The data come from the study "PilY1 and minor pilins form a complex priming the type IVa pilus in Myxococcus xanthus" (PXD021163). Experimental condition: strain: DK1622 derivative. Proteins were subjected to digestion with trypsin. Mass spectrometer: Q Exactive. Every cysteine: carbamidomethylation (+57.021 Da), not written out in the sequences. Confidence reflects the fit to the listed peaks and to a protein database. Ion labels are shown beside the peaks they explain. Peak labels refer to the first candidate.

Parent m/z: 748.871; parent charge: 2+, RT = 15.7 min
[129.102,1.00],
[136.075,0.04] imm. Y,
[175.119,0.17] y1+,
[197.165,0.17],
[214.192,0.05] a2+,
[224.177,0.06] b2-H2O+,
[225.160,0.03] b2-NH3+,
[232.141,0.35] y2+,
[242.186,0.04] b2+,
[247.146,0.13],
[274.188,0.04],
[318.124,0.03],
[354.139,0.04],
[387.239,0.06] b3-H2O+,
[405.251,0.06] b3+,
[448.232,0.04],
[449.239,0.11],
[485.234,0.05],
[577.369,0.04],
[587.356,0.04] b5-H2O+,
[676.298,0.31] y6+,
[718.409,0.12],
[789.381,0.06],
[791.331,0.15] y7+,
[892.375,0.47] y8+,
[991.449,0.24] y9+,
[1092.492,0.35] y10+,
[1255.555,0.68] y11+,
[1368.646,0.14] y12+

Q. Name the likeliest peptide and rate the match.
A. KIYTVTDSNQDGR (confidence 99%)

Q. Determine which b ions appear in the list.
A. b2 and b3.